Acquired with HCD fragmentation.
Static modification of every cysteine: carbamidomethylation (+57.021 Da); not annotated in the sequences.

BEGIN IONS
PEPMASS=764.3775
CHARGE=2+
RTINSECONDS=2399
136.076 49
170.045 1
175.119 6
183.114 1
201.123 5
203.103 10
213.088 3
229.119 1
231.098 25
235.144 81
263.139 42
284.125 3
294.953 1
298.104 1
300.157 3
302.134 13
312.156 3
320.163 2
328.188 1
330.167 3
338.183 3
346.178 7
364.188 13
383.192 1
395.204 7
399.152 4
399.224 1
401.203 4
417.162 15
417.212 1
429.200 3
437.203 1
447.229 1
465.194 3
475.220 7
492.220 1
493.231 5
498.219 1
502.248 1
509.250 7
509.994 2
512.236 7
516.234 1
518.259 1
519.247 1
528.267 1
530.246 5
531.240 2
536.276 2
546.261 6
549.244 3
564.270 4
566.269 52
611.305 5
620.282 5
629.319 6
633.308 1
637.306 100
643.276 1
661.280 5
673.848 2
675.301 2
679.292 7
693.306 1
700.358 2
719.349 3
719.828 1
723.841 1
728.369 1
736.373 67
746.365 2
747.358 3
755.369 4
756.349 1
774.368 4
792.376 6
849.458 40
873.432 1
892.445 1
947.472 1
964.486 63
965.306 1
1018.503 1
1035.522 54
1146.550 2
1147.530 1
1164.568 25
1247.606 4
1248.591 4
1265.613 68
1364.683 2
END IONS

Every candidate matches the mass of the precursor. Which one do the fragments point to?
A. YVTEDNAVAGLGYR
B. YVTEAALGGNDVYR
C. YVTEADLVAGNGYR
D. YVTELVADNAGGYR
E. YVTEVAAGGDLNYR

The answer is C.

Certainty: confident, 99%
Ions assigned: y6 (637.31), a2 (235.14), y12 (1265.61), y7 (736.37), y9 (964.49), y10 (1035.52), y5 (566.27), Y immonium (136.08), b2 (263.14), y8 (849.46), y11 (1164.57), internal TE (231.10), internal TEAD (417.16), internal TEA (302.13), b3 (364.19), internal TE-CO (203.10), b3-H2O (346.18), y3 (395.20), b4-H2O (475.22), b6 (679.29), y4 (509.25), b7 (792.38), y1 (175.12), b5-H2O (546.26), y6-NH3 (620.28), internal VT (201.12), b4 (493.23), b6-H2O (661.28), b7-H2O (774.37), internal VTEA (401.20), prec-H2O++ (755.37), b5 (564.27), y12-H2O (1247.61), y12-NH3 (1248.59), internal VTE-H2O (312.16), internal VTE (330.17), internal TEA-H2O (284.13), y2 (338.18), internal EADL (429.20), y7-NH3 (719.35), internal TE-H2O (213.09), internal ADL (300.16), y5-NH3 (549.24), y11-H2O (1146.55), a5 (536.28), y13 (1364.68), b8-H2O (873.43), internal ADLV (399.22), y10-NH3 (1018.50), internal DLV (328.19), y4-NH3 (492.22), y12++ (633.31), internal DL (229.12), internal VT-H2O (183.11), y11-NH3 (1147.53), y10++ (518.26)